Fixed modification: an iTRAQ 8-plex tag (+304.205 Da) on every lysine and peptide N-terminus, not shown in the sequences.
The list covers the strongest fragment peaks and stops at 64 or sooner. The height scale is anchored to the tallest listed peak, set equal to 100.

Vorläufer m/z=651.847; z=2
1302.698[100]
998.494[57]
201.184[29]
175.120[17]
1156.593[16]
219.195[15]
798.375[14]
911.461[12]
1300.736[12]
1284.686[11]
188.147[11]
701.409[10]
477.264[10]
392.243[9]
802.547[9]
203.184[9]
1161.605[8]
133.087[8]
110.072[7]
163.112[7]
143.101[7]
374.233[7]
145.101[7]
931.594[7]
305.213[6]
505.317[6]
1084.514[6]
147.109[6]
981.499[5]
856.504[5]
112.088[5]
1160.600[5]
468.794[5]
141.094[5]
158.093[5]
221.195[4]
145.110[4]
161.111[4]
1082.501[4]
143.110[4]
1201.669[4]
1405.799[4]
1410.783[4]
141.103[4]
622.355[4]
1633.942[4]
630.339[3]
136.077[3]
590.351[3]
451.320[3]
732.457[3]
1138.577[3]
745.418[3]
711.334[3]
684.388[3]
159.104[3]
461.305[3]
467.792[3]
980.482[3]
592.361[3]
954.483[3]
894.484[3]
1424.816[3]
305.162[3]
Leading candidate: SISTSGGSFR (good)
Modifications: only the fixed ones | Elemental formula: C48[13C]7H91N16[15N]O19 | Calculated monoisotopic mass: 1301.6882 Da | Cleavages seen: 6 of 9 | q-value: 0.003 | Organism: Homo sapiens | Order not shown by the fragments: T4-G7
Fragment annotation:
175.120,y1
711.334,y7
798.375,y8
911.461,y9
392.243,b1
592.361,b3
894.484,b7
981.499,b8
158.093,y1-NH3
305.162,y2-NH3
1302.698,p
112.088,imm. R-NH3
305.213,whole tag

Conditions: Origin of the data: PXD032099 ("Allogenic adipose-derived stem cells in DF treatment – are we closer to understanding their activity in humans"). Species sampled: Homo sapiens. The sample: material: wound scraping; clinical group: neuropathic diabetic foot ulcer. Enzymatic digestion was performed using trypsin. Tandem mass spectra were obtained on Q Exactive. Note that fragments of known charge are reported as if singly charged.